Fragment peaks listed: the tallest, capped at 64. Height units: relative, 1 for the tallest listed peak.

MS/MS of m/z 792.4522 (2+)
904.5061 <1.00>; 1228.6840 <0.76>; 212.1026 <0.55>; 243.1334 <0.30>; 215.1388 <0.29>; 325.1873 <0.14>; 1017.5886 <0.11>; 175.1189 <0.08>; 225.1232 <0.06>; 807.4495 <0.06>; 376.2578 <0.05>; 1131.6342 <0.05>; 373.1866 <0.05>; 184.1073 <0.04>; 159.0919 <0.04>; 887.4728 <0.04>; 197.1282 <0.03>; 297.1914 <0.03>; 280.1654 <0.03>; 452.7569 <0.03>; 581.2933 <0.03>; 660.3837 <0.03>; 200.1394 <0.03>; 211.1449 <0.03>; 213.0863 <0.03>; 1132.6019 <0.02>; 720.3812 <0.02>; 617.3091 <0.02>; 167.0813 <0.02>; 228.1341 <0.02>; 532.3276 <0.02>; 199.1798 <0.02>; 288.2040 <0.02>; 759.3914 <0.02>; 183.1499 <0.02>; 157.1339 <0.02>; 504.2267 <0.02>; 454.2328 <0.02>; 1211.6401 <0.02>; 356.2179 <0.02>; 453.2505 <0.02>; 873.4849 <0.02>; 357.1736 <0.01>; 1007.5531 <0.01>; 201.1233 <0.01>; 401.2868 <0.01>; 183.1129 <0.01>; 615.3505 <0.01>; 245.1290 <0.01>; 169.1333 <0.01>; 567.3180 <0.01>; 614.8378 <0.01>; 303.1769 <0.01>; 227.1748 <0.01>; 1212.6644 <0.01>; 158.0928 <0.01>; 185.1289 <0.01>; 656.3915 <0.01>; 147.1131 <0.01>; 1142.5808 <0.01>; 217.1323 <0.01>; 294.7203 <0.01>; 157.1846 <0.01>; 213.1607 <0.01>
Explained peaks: 904.5061 y7; 1228.6840 y10; 212.1026 int. PN; 243.1334 b2; 215.1388 a2; 325.1873 int. IPN; 1017.5886 y8; 175.1189 y1; 225.1232 b2-H2O; 807.4495 y6; 1131.6342 y9; 373.1866 int. PFQ; 184.1073 int. PN-CO; 887.4728 y7-NH3; 452.7569 y7++; 660.3837 y5; 200.1394 int. NI-CO; 211.1449 int. IP; 617.3091 int. PFQML; 228.1341 int. NI; 532.3276 y4; 199.1798 int. LI-CO; 288.2040 y2; 183.1499 int. IP-CO; 504.2267 int. PFQM; 356.2179 b3; 401.2868 y3; 245.1290 int. PF; 567.3180 b5; 227.1748 int. LI; 158.0928 y1-NH3; 217.1323 int. PF-CO
Best hit: ELIPNIPFQMLLR
Assignment confidence: very strong
Runners-up: none
Molecular formula: C74H122N18O18S | Mass error: -0.4 ppm | Share of listed intensity explained: 86% | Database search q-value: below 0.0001 | Organism: Homo sapiens

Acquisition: The sample material stems from Homo sapiens. Recorded for this sample: material: cells; extract: streptavidin pull-down of biotinylated proteins. Digestion: trypsin. Which instrument? Q Exactive HF. Note that fragments of known charge are reported as if singly charged.